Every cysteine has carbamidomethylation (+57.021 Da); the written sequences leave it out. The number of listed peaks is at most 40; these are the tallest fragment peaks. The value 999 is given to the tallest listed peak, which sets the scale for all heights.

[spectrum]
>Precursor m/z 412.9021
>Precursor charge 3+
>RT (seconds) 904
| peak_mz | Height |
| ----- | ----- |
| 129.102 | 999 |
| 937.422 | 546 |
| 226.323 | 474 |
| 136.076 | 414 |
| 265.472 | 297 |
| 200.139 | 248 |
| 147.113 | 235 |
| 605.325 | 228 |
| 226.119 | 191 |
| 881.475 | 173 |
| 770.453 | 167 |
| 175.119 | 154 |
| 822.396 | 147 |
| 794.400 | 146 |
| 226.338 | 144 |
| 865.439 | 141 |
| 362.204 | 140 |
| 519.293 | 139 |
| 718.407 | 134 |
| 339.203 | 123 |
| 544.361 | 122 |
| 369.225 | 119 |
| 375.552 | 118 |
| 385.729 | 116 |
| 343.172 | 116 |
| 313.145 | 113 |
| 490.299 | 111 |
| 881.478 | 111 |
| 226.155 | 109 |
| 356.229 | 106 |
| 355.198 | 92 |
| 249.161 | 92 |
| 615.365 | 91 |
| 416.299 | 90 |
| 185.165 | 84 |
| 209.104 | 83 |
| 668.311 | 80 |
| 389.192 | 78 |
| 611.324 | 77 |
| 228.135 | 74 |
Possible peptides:
1. KNIYIDKNTK | almost certain, 99%
Chemical formula: C55H93N15O17 | Calculated mass: 1235.6874 Da | Mass error: -2.4 ppm | Cleavages seen: 6 of 9 | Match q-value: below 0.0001 | From protein: Succinate--CoA ligase [ADP/GDP-forming] subunit alpha, mitochondrial (Suclg1, P13086) | Protein's organism: Rattus norvegicus | Observed mass: 1235.684 Da | Residues whose order the peaks leave open: K1-I3, N8-T9
Identified fragments:
129.102 y1-H2O
136.076 Imm-Y
147.113 y1
226.119 b2-NH3
339.203 b3-NH3
356.229 b3
362.204 y3
490.299 y4
519.293 b4
605.325 y5
718.407 y6
881.475 y7

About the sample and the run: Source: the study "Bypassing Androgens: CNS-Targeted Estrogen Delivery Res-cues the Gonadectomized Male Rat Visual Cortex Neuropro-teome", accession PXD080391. The sample analysed here came from Rattus norvegicus. Sample details: strain: Brown Norway; material: visual cortex; treatment: orchiectomy. The peptides come from proteins digested with trypsin. Instrument used: Orbitrap Exploris 480.